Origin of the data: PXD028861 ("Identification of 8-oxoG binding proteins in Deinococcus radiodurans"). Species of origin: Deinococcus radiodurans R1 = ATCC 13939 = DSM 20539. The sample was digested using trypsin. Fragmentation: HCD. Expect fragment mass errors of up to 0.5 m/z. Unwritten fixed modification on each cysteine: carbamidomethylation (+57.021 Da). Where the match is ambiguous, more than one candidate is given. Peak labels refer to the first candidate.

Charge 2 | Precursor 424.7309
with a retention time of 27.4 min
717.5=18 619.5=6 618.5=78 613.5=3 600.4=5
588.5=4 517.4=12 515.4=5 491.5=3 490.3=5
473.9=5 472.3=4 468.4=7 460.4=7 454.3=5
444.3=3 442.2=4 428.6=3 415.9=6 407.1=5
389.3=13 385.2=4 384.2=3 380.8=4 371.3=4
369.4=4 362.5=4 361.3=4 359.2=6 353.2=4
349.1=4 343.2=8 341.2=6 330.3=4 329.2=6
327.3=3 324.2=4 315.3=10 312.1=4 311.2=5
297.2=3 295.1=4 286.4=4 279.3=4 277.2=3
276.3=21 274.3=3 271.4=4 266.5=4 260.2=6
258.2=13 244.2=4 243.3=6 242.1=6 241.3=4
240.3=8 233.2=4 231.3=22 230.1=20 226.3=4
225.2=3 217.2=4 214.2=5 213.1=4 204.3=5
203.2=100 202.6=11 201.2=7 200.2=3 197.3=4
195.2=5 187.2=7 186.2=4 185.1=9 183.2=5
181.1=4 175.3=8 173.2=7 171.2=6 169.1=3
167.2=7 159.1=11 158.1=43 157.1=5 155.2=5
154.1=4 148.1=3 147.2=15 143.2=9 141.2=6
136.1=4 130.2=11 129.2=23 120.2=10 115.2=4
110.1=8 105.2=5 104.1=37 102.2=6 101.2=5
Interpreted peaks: y_1-H2O 129.2 | y_1 147.2 | a_2 203.2 | b_2 231.3 | y_2-H2O 258.2 | y_2 276.3 | b_3-NH3 315.3 | y_3 389.3 | y_5 517.4 | y_6-H2O 600.4 | y_6 618.5 | y_6+i 619.5 | y_7 717.5
Candidate sequences:
- MVTGAIEK | 99%
Modifications: none; Monoisotopic mass: 847.4473 Da; Share of listed intensity explained: 39%; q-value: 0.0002; Protein match: Protein translocase subunit SecA (secA, Q9RWU0)